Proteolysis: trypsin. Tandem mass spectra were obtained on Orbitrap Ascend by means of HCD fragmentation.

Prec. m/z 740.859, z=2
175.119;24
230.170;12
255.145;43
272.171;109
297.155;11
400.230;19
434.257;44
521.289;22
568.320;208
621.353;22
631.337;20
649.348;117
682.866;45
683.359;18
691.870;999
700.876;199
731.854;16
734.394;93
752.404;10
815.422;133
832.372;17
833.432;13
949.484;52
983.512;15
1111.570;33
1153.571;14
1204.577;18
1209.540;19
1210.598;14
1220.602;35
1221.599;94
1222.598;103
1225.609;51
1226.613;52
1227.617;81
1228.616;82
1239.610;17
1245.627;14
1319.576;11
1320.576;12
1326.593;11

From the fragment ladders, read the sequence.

For the precursor at m/z 740.859 in charge state 2+, the neutral mass is 1479.703 Da.

Reading from the C-terminal end, the y series starts at water plus a proton (19.018):
y1 175.119: +156.101 = R
y2 272.171: +97.052 = P
y3 400.230: +128.059 = Q
y5 568.320: +168.090 = maybe A + P; order not shown
y ion 832.372: +264.052 = a stretch that the mass alone does not identify
From: last y ion; to: whole peptide (MH+); difference: 648.34 = a stretch that the mass alone does not identify

The b ladder begins at 1.007 (a proton) and is read from the N-terminus:
b1 434.257: +433.250 = E with the terminal +304.21
b2 521.289: +87.032 = S
b3 649.348: +128.059 = Q
b ion 1209.540: +560.192 = a stretch that the mass alone does not identify
Spacing between the final b ion and MH+ minus water: 253.16 = maybe P + R; order not shown

From these steps alone: (+304.21)-ESQ{264.052}{168.090}QPR.

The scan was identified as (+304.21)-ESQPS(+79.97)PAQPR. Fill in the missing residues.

PS(+79.97) accounts for the 264.052 gap (calc. 264.051).
PA accounts for the 168.090 gap (calc. 168.090).
Its calculated mass is 1479.704 Da, and the precursor gives 1479.703.

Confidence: 99%
Peak annotations: 175.119: y1+, 255.145: y2-NH3+, 272.171: y2+, 297.155: PAQ internal, 400.230: y3+, 434.257: b1+, 521.289: b2+, 568.320: y5+, 621.353: a3+, 631.337: b3-H2O+, 649.348: b3+, 691.870: prec-H3PO4++, 731.854: prec-H2O++, 734.394: y7-H3PO4+, 815.422: b5-H3PO4+, 832.372: y7+, 949.484: y9-H3PO4+, 983.512: b7-H3PO4+, 1111.570: b8-H3PO4+, 1209.540: b8+